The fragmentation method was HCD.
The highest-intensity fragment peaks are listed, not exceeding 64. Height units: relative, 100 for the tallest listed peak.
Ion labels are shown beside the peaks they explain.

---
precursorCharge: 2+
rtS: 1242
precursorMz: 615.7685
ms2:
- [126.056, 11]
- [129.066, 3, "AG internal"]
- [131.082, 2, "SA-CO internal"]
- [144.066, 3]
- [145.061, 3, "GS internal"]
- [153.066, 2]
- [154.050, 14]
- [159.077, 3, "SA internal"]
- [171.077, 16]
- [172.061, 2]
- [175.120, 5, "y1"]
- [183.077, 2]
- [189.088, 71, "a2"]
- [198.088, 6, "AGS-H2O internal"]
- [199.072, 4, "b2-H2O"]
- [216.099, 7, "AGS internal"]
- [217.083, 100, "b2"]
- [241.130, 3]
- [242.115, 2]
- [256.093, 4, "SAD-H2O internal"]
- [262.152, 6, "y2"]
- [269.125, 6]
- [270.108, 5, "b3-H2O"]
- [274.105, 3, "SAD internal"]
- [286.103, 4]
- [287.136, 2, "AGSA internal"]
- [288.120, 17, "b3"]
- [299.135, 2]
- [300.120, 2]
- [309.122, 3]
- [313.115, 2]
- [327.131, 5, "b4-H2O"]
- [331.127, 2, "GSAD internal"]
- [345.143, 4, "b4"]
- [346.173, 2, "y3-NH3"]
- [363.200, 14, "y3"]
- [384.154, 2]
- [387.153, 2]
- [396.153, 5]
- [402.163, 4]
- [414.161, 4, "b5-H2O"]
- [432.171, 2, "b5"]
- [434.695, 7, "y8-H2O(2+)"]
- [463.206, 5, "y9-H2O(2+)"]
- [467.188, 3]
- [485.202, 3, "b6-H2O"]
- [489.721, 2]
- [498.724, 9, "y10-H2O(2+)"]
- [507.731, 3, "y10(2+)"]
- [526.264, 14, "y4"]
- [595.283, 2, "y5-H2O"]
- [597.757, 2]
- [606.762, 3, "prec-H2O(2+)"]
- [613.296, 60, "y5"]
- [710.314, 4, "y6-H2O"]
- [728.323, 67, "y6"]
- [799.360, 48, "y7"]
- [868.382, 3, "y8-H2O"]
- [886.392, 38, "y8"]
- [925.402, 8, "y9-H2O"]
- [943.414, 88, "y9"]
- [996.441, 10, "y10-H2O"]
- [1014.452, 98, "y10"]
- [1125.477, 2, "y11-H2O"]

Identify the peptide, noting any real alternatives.
SEAGSADSYTSR
Probability correct: 99%

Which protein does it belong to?
Voltage-dependent L-type calcium channel subunit beta-3 (CACNB3, P54284), residues 13 to 24.

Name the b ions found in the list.
b2, b3, b4 and b5.

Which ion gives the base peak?
The ion at m/z 217.083 is b2, corresponding to the first 2 residues (SE), charge 1+.